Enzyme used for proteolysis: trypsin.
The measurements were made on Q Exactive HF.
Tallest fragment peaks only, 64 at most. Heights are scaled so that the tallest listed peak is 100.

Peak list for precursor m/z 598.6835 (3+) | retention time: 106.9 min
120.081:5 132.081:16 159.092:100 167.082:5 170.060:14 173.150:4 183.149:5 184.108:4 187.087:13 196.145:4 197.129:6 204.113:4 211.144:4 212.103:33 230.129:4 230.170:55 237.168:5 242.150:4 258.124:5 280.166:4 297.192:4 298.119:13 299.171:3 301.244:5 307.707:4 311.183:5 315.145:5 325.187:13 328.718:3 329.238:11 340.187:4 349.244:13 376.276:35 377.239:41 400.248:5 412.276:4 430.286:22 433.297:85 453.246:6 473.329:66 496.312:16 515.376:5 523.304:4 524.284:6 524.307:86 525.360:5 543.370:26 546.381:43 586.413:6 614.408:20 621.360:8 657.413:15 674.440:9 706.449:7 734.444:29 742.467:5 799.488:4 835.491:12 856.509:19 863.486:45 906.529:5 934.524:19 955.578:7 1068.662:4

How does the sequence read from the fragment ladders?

Neutral precursor mass: 1793.029 Da, from m/z 598.6835 at charge 3+.

y ladder (C-terminus first), start = water + proton (19.018):
y1 376.276: +357.258 = K(+229.16)
y2 433.297: +57.021 = G
y3 546.381: +113.084 = L/I
y4 674.440: +128.059 = Q
Final y -> MH+: 1119.60 = a gap, left open

b series from the N-terminal end, starting value H+ (1.007):
b1 377.239: +376.232 = F with the terminal +229.16
b2 524.307: +147.068 = F
b3 621.360: +97.053 = P
b4 734.444: +113.084 = L/I
b5 863.486: +129.042 = E
b6 934.524: +71.038 = A

b 934.524 plus y 674.440 differs from the neutral mass plus two protons by 186.08 = W

It matches [+229.1629]-FFPLEAWQIGK[+229.1629], which is 1793.028 Da by calculation. The steps do not tell L from I, so the letters chosen there are not shown by the ladders.

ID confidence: almost certain, 99%
Explained peaks:
* 120.081 = immonium F
* 159.092 = immonium W
* 183.149 = internal-PL-28
* 211.144 = internal-PL
* 230.129 = internal-AW-28
* 230.170 = tag ion
* 242.150 = internal-QI
* 258.124 = internal-AW
* 299.171 = internal-QIG
* 315.145 = internal-WQ
* 340.187 = internal-PLE
* 349.244 = a1
* 376.276 = y1
* 377.239 = b1
* 433.297 = y2
* 496.312 = a2
* 524.307 = b2
* 546.381 = y3
* 621.360 = b3
* 657.413 = y4-17
* 674.440 = y4
* 706.449 = a4
* 734.444 = b4
* 835.491 = a5
* 863.486 = b5
* 906.529 = a6
* 934.524 = b6
Probably co-isolated: [+229.1629]-VTIAQGGVLPNIQAVLLPK[+229.1629]/4 at m/z 598.13, with b2 430.286, y2 473.329, b3 543.370, y3 586.413, b4 614.408, b5 742.467, b6 799.488, b7 856.509, b8 955.578, b9 1068.662